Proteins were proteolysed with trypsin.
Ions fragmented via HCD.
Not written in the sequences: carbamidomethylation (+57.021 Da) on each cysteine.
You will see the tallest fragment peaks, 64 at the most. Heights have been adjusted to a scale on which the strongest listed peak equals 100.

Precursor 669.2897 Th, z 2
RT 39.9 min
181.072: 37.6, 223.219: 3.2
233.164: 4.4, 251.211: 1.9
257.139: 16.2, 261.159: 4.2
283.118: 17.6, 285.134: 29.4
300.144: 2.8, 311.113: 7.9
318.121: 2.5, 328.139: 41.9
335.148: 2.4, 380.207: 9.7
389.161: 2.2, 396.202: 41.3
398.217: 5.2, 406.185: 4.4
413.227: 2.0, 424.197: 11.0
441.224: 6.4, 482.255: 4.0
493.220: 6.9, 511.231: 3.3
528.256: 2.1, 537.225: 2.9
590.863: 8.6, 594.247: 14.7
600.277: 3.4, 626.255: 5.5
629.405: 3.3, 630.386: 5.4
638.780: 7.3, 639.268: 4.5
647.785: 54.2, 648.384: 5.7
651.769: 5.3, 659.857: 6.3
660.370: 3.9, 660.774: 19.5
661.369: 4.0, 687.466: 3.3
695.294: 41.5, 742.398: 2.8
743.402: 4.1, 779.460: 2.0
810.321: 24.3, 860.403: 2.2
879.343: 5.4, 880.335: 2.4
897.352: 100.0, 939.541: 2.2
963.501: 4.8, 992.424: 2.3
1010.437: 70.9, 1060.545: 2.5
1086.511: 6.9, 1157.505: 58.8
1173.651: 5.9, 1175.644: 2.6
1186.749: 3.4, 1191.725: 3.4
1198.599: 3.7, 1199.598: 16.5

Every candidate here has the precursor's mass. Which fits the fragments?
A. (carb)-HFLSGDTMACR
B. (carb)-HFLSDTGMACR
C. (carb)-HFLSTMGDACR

(carb)-HFLSDTGMACR, option B. Matched fragment ions of the b and y series: 11 for A, 13 for B and 10 for C.

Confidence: almost certain
Marked peaks:
mz,ion
181.072,b1
233.164,internal FL-CO
261.159,internal FL
300.144,a2
318.121,y2-NH3
328.139,b2
335.148,y2
389.161,y3-NH3
406.185,y3
413.227,a3
441.224,b3
528.256,b4
537.225,y4
594.247,y5
660.774,p-NH3++
695.294,y6
810.321,y7
879.343,y8-H2O
897.352,y8
992.424,y9-H2O
1010.437,y9
1157.505,y10